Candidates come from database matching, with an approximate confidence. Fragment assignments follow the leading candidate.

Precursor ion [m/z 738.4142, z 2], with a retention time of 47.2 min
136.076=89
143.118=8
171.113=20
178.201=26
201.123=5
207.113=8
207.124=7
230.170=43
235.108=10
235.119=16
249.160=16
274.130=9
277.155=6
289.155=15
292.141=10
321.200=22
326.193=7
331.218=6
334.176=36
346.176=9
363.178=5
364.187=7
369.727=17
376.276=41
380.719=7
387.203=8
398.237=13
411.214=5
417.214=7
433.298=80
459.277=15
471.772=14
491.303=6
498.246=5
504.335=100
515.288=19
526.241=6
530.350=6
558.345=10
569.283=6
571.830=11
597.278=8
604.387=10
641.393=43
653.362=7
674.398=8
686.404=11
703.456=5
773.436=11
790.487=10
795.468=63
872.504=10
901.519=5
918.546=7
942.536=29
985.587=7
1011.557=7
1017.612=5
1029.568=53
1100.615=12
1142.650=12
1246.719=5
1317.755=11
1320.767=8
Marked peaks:
y1	376.276
y2	433.298
y3	504.335
y4	641.393
y6	795.468
y6^2	398.237
y7	942.536
y7^2	471.772
y8	1029.568
y8^2	515.288
y9	1142.650
y9^2	571.830
y10^2	653.362
b2	171.113
b3	334.176
y8-18	1011.557
a2	143.118
internal IS	201.123
internal AY-28	207.113
internal PH-28	207.124
internal AY	235.108
internal PH	235.119
internal YI-28	249.160
internal YI	277.155
internal GPH	292.141
internal YIS-18	346.176
internal GPHA	363.178
internal YIS	364.187
imm(Y)	136.076
intact tag	230.170
Top candidate: VAYISFGPHAGK(tmt) - firm
Formula: C67[13C]4H107N16[15N]O17
Monoisotopic mass: 1474.8135 Da
Precursor mass error: +0.2 ppm
Bond coverage: 9 of 11
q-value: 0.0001
Observed mass: 1474.814 Da
Order taken from the database: V1-A2, G7-P8

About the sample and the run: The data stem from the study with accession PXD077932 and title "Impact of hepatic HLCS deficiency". Species of origin: Mus musculus. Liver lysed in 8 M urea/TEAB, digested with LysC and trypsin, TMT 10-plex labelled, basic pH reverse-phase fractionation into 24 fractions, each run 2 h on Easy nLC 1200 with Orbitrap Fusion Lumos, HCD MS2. Conditions of this sample: run type: fraction series; material: liver; genotype: Hlcs floxed; time: 24 h fasted; tmt mix: eGFP-injected control and iCre-injected Hlcs liver knockout; fraction: 5. Digestion was done with trypsin. Fragmentation was carried out by HCD, with Orbitrap Fusion Lumos as the instrument.